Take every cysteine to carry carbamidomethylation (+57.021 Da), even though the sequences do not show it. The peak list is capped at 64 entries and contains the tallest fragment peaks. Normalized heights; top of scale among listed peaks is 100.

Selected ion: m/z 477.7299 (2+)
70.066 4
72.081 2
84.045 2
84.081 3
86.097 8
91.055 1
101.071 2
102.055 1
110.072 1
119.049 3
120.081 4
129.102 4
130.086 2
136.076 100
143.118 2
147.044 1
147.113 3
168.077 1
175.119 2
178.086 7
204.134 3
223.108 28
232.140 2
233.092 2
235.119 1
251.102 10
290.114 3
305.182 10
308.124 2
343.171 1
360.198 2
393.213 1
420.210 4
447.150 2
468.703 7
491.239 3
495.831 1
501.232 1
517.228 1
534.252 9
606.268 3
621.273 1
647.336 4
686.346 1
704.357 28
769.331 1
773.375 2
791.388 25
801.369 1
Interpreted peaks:
| m/z | ion |
|---|---|
| 147.11 | y1 |
| 204.13 | y2 |
| 305.18 | y3 |
| 420.21 | y4 |
| 534.25 | y5 |
| 647.34 | y6 |
| 704.36 | y7 |
| 791.39 | y8 |
| 251.10 | b2 |
| 308.12 | b3 |
| 129.10 | y1-H2O |
| 130.09 | y1-NH3 |
| 517.23 | y5-NH3 |
| 686.35 | y7-H2O |
| 773.38 | y8-H2O |
| 233.09 | b2-H2O |
| 290.11 | b3-H2O |
| 223.11 | a2 |
| 84.08 | Imm-K-NH3 |
| 86.10 | Imm-L/I |
| 136.08 | Imm-Y |
Putative peptide: YSGLNDTGK (confident)
Mods: none | Molecular formula: C40H63N11O16 | Calculated monoisotopic mass: 953.4454 Da | Mass error: -0.2 ppm | Share of listed intensity explained: 80% | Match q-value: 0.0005 | Neutral mass: 953.445 Da | Order not shown by the fragments: none

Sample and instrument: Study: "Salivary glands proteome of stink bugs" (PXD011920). Comparative proteomics of salivary glands from two phytophagous stink bugs, the invasive brown marmorated stink bug and the native southern green stink bug, to characterise salivary proteins potentially involved in plant-insect interactions. Salivary glands were dissected from mature females of each species and analysed by LC-MS/MS. Recorded for this sample: material: salivary glands (mature females); extract: soluble protein, trypsin digest. Proteins were subjected to digestion with trypsin. The peptides were measured on Q Exactive Plus.